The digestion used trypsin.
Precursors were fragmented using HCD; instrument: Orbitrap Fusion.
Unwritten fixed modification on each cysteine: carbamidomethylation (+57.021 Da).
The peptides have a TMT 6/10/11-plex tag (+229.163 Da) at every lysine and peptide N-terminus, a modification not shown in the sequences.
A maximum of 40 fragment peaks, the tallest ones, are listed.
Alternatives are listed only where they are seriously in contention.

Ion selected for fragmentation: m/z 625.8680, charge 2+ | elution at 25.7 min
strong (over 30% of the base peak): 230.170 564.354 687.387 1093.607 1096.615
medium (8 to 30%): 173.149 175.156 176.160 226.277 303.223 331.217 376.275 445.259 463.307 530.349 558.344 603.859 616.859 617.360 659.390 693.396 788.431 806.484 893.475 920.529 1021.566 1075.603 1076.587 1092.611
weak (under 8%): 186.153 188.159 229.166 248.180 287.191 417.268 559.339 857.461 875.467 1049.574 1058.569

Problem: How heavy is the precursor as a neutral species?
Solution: 1249.721 Da, the result of (m/z minus 1.00728) times 2.

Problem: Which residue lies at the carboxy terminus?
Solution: Lysine (K).

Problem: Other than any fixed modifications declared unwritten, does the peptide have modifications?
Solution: Modifications to report: none.

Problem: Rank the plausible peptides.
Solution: TNLETSK 0.99

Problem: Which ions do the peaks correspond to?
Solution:
- 230.170: cleaved tag
- 303.223: a_1
- 331.217: b_1
- 376.275: y_1
- 417.268: a_2
- 445.259: b_2
- 463.307: y_2
- 530.349: a_3
- 558.344: b_3
- 564.354: y_3
- 616.859: prec-18(2+)
- 617.360: prec-17(2+)
- 659.390: a_4
- 687.387: b_4
- 693.396: y_4
- 788.431: b_5
- 806.484: y_5
- 857.461: b_6-18
- 875.467: b_6
- 920.529: y_6

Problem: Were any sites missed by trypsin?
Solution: The peptide contains none.